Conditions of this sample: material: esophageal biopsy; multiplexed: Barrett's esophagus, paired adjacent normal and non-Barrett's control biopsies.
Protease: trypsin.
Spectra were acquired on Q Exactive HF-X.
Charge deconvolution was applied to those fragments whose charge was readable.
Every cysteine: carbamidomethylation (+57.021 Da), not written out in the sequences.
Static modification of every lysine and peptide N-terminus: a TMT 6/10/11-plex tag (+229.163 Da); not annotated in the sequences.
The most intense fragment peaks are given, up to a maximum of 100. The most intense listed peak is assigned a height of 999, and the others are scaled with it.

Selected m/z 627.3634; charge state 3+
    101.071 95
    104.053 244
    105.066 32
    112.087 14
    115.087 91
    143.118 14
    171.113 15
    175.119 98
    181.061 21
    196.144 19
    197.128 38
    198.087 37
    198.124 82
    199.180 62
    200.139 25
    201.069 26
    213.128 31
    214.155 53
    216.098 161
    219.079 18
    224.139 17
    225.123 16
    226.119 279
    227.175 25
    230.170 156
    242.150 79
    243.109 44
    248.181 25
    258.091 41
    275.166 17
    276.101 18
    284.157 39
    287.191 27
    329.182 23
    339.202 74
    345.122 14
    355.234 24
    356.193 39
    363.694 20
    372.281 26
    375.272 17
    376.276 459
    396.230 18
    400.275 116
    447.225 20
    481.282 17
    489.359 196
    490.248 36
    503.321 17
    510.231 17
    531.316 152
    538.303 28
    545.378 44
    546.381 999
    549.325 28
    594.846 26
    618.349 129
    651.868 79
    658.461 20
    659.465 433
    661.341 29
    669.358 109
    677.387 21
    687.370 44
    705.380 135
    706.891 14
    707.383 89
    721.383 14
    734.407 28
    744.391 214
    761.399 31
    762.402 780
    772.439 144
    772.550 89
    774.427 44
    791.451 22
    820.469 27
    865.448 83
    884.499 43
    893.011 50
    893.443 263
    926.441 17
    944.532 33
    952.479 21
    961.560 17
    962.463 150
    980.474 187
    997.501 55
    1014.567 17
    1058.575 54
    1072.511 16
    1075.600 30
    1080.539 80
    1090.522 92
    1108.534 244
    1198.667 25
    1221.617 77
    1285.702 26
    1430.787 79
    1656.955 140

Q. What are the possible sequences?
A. GLMSSGMSQLIGLK - confident

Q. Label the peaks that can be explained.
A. 101.071 imm. Q | 104.053 imm. M | 143.118 internal IG-CO | 171.113 internal IG | 198.087 internal SQ-H2O | 199.180 internal LI-CO | 201.069 internal MS-H2O | 214.155 internal QL-CO | 216.098 internal SQ | 219.079 internal MS | 227.175 internal LI | 230.170 intact tag | 242.150 internal QL | 258.091 internal SGM-H2O | 276.101 internal SGM | 287.191 b1 | 329.182 internal SQL | 355.234 internal QLI | 372.281 a2 | 376.276 y1 | 400.275 b2 | 489.359 y2 | 503.321 a3 | 531.316 b3 | 546.381 y3 | 618.349 b4 | 659.465 y4 | 677.387 a5 | 687.370 b5-H2O | 705.380 b5 | 734.407 a6 | 744.391 b6-H2O | 762.402 b6 | 772.550 y5 | 865.448 a7 | 893.443 b7 | 952.479 a8 | 962.463 b8-H2O | 980.474 b8 | 1080.539 a9 | 1090.522 b9-H2O | 1108.534 b9 | 1221.617 b10

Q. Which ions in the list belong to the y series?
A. y1, y2, y3, y4 and y5.

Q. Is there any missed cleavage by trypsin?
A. None present.